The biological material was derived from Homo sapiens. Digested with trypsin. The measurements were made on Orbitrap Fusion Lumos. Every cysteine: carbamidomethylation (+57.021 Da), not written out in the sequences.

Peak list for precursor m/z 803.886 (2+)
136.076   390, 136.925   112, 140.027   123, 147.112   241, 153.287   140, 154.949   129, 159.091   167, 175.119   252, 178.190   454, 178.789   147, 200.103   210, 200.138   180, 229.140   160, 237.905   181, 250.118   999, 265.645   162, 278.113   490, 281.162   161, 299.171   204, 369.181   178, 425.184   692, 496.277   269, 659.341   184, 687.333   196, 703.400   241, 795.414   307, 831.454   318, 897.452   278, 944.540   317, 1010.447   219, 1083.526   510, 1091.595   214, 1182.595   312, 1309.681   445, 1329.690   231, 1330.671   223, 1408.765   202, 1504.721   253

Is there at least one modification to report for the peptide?
No modification to report.

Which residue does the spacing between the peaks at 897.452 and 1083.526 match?
The gap amounts to 186.074; the matching residue is tryptophan (W) at residue mass 186.079.

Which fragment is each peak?
| m/z | ion |
|---|---|
| 136.08 | imm Y |
| 147.11 | y1 |
| 159.09 | imm W |
| 250.12 | a2 |
| 278.11 | b2 |
| 425.18 | b3 |
| 496.28 | y4 |
| 659.34 | y5 |
| 897.45 | y7 |
| 1083.53 | y8 |
| 1182.60 | y9 |

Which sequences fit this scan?
NYFVWTHYYSVK 0.99